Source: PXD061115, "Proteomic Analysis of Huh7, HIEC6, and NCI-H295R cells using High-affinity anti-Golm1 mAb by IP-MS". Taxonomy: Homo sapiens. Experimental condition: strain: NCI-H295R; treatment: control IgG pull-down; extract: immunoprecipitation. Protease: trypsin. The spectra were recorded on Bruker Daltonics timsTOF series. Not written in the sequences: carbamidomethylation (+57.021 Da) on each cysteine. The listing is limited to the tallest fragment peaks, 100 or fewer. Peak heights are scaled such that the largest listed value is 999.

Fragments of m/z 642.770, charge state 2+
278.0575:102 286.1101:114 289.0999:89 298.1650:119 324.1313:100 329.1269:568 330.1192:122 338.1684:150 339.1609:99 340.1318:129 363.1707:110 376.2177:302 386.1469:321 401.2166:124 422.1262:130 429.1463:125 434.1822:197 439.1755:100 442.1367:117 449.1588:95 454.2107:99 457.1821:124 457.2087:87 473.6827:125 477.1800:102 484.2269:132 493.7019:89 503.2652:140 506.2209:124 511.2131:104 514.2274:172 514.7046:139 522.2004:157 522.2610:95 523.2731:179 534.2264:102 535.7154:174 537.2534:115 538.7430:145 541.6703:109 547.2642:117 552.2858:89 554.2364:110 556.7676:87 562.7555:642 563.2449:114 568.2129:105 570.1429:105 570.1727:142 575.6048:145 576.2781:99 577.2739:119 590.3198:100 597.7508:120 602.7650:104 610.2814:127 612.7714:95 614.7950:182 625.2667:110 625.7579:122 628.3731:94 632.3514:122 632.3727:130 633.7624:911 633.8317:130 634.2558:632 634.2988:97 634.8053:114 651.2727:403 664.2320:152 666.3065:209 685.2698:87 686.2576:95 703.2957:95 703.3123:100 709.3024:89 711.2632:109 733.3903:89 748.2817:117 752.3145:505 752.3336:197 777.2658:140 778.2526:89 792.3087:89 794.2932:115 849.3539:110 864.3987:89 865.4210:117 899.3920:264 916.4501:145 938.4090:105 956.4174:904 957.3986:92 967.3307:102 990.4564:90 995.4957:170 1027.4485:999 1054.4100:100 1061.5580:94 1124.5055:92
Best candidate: CPAGFTCDTQK (0.99)
Modified residues: only the fixed ones
Molecular formula: C52H81N15O19S2
Calculated monoisotopic mass: 1283.5275 Da
Intensity explained: 40%
Bonds covered: 8 of 10
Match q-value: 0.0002
From protein: Progranulin (GRN, P28799)
Neutral mass: 1283.525 Da
Specificity: one end was not made by the enzyme
Peak labels: 329.1269 is b3, 376.2177 is y3, 386.1469 is b4, 514.2274 is y9 2+, 554.2364 is y10-NH3 2+, 562.7555 is y10 2+, 633.7624 is parent-H2O 2+, 634.2558 is b6, 651.2727 is y5, 752.3336 is y6, 794.2932 is b7, 899.3920 is y7, 938.4090 is y8-H2O, 956.4174 is y8, 1027.4485 is y9, 1124.5055 is y10